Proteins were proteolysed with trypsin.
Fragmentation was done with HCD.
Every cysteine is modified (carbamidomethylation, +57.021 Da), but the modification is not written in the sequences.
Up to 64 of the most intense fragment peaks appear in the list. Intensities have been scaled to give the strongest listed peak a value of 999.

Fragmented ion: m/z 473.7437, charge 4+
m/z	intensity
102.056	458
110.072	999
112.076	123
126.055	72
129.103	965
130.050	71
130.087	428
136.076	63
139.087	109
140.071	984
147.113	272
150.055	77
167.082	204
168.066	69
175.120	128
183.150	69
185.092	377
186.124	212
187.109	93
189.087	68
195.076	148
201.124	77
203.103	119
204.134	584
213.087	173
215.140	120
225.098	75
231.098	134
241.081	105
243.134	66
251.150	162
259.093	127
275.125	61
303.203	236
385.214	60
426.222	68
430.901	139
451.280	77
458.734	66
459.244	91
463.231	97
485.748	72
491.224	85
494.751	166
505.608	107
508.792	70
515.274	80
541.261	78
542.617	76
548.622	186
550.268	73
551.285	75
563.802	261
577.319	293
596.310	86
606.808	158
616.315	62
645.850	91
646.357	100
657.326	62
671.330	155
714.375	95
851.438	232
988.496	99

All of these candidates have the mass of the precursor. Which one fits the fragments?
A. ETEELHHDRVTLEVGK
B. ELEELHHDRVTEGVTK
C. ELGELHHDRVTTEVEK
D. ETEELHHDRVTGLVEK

(A)
Matched ions (b and y): 10 for A, 2 for B, 2 for C and 8 for D.

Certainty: firm
Peak identities:
mz,ion
102.056,a1
110.072,Imm-H
129.103,y1-H2O
130.087,y1-NH3
147.113,y1
186.124,y2-H2O
187.109,y2-NH3
203.103,a2
204.134,y2
213.087,b2-H2O
231.098,b2
303.203,y3
385.214,y10^3
430.901,y11^3
451.280,y8^2
508.792,y9^2
577.319,y10^2
645.850,y11^2
646.357,y11^2 13C